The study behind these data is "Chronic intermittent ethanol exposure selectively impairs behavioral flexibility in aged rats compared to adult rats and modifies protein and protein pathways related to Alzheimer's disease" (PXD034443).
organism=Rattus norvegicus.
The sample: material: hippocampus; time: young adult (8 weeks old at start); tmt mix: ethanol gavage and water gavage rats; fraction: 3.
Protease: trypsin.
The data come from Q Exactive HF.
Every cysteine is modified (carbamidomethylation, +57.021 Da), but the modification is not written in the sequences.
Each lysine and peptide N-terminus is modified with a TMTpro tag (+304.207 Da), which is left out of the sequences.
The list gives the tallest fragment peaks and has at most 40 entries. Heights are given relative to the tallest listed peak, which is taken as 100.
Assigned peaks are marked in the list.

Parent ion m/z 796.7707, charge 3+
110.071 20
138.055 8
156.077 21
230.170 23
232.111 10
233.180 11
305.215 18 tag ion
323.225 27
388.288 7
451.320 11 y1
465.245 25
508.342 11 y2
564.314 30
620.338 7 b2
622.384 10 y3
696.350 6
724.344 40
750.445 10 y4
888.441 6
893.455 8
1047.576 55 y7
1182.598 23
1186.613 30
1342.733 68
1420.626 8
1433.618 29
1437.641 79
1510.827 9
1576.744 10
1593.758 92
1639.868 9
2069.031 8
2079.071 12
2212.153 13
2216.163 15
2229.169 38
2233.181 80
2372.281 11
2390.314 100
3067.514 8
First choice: WESSKDPAEQNGK
Estimated confidence: 0.90
Chemical formula: C86[13C]21H169N21[15N]6O33; Mass error: -0.0 ppm; Intensity explained: 12%; Cleavages seen: 6 of 12; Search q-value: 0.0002; Observed mass: 2387.290 Da; Residues whose order the peaks leave open: W1-E2, S3-D6, P7-E9